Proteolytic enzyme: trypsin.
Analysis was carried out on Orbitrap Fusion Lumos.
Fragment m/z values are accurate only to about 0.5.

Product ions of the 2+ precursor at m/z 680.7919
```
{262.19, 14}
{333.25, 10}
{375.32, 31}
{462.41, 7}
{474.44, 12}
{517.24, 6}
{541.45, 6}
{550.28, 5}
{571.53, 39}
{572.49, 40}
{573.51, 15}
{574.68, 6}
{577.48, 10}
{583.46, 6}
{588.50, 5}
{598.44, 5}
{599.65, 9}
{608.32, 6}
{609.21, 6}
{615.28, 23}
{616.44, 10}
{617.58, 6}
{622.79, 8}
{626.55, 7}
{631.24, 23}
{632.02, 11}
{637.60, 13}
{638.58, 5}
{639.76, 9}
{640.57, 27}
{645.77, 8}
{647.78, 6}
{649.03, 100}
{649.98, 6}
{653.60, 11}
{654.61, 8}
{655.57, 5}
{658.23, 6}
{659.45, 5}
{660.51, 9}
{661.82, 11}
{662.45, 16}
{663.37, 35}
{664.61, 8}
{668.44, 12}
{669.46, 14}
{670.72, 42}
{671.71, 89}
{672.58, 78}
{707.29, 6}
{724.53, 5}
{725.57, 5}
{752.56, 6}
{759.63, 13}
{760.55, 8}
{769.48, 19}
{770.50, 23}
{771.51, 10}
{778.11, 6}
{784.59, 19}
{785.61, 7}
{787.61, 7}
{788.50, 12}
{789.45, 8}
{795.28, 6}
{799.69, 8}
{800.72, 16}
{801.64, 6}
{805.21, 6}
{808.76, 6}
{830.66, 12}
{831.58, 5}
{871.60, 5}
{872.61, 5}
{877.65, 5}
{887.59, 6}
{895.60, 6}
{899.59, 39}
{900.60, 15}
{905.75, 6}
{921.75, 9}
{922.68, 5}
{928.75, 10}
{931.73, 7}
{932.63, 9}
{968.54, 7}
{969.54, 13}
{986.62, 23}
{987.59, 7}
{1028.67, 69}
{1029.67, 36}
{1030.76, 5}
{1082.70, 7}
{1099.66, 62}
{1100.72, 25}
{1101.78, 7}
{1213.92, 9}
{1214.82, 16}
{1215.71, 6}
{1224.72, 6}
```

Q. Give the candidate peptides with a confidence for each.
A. M[+15.9949]NAEDM[+15.9949]YVLDK [very strong]

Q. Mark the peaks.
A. 262.19 b2 or y2, 333.25 b3, 375.32 y3, 462.41 b4, 474.44 y4, 577.48 b5, 637.60 y5, 638.58 y5 isotope, 671.71 precursor-H2O 2+, 707.29 b6-NH3, 724.53 b6, 784.59 y6, 785.61 y6 isotope, 887.59 b7, 899.59 y7, 900.60 y7 isotope, 968.54 b8-H2O, 969.54 b8-NH3, 986.62 b8, 987.59 b8 isotope, 1028.67 y8, 1029.67 y8 isotope, 1099.66 y9, 1100.72 y9 isotope

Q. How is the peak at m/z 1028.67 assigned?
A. Peak m/z 1028.67 -> y8: the last 8 residues (EDMYVLDK), charge 1+.

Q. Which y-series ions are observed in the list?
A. y3, y4, y5, y6, y7, y8 and y9.

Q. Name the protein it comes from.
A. Probable bifunctional methylthioribulose-1-phosphate dehydratase/enolase-phosphatase E1 (SELMODRAFT_187281, D8TC57), residues 64 to 74 (shared; other genes: 1).

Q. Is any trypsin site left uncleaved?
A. None.